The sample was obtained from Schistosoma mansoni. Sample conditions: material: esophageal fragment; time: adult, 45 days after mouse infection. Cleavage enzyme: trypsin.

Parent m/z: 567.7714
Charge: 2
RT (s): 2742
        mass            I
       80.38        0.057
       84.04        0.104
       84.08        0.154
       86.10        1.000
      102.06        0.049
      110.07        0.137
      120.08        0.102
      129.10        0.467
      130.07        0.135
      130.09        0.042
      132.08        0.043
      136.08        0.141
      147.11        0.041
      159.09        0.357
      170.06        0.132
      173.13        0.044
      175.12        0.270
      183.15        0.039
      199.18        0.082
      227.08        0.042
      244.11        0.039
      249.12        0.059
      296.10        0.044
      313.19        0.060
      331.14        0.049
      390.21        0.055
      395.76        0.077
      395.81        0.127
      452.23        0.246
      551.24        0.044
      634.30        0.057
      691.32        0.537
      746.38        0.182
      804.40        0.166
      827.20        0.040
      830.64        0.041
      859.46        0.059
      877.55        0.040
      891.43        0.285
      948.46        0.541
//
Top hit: WGSLGC[+57.0215]ELGR
Chance of being right: 0.99
Mods: carbamidomethylation on C6
Chemical formula: C48H75N15O15S
Precursor mass error: -0.5 ppm
Intensity explained: 56%
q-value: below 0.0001
Protein match: Putative trim56 protein (A0A3Q0KG24)
Species: Schistosoma mansoni
Fragment annotation: 86.10 [imm L/I] | 948.46 [y9] | 691.32 [y6] | 159.09 [imm W] | 891.43 [y8] | 175.12 [y1] | 804.40 [y7] | 84.04 [imm E-H2O] | 634.30 [y5] | 102.06 [imm E] | 331.14 [b3] | 244.11 [b2]